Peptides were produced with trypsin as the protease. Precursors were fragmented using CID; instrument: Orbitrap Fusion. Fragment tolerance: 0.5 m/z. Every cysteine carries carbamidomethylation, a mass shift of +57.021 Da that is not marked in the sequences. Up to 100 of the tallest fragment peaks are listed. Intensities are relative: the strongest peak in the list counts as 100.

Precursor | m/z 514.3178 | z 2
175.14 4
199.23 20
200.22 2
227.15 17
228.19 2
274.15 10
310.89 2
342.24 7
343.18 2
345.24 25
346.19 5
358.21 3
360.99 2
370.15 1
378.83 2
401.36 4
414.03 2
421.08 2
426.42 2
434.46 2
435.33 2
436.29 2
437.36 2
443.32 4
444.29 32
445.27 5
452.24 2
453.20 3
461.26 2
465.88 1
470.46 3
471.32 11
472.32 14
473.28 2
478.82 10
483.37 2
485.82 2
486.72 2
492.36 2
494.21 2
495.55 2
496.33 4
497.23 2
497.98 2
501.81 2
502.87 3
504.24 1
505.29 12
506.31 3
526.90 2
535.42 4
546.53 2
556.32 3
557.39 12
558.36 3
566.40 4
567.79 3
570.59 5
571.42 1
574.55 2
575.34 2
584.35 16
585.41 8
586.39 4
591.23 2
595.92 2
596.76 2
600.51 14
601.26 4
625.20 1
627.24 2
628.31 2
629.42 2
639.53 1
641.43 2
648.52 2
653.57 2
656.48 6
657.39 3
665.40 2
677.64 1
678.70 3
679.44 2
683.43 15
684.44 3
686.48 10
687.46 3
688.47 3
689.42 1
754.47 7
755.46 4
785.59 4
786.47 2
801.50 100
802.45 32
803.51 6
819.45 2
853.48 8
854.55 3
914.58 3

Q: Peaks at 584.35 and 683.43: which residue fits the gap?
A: The difference is 99.08, which corresponds to valine (V), residue mass 99.07.

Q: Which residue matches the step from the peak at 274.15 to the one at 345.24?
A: The spacing comes out at 71.09. That corresponds to alanine (A), residue mass 71.04.

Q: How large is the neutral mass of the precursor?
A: Neutral mass = 2 × (m/z − 1.00728) = 1026.621 Da.

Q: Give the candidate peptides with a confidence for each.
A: LIDELVAVR (prob. 0.99)

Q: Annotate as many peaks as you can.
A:
y1	175.14
y2	274.15
y3	345.24
y4	444.29
y5	557.39
y6	686.48
y7	801.50
y8	914.58
b2	227.15
b3	342.24
b4	471.32
b5	584.35
b6	683.43
b7	754.47
b8	853.48
b4-18	453.20
b5-18	566.40
a2	199.23
a5	556.32
precursor-18^2	505.29
y4 M+1	445.27
y5 M+1	558.36
b6 M+1	684.44
y6 M+1	687.46
b7 M+1	755.46
y7 M+1	802.45
b8 M+1	854.55

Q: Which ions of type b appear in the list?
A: b2, b3, b4, b5, b6, b7 and b8.